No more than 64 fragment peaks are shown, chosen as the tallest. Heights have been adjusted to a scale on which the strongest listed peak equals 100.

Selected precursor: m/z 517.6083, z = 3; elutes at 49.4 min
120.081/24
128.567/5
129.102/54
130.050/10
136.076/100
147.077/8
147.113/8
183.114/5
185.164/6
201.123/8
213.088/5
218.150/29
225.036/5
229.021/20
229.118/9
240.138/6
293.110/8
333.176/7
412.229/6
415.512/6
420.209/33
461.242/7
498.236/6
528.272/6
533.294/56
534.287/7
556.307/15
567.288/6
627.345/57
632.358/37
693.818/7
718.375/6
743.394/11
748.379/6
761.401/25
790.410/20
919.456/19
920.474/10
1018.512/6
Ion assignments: 147.11 y1 +K | 218.15 y2 +A | 333.18 y3 +D | 420.21 y4 +S | 533.29 y5 +L | 632.36 y6 +V | 761.40 y7 +E | 556.31 b5 | 627.35 b6 +A | 790.41 b7 +Y | 919.46 b8 +E | 1018.51 b9 +V | 129.10 y1-H2O | 201.12 y2-NH3 | 743.39 y7-H2O | 240.14 b2-NH3 | 120.08 b2-H2O++ | 229.12 int. EV | 293.11 int. YE | 136.08 imm(Y)
Possible identities:
* KQVAEAYEVLSDAK - 99%
PTMs: none
Formula: C68H111N17O24
Theoretical neutral mass: 1549.7988 Da
Error: +2.8 ppm
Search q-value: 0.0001
Order taken from the database: K1-E5

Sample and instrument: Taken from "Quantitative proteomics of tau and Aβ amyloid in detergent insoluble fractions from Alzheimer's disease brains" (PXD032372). Organism of origin: Homo sapiens. Sarkosyl-insoluble pellets from frontal cortex of Alzheimer's disease brains were analysed by quantitative proteomics to measure amyloid-beta and tau peptides and their modifications. All runs are from AD brains; there is no control group. Recorded for this sample: material: frontal cortex; clinical group: Alzheimer's disease. The digesting enzyme was Lys-N. Setup: Orbitrap Eclipse, HCD.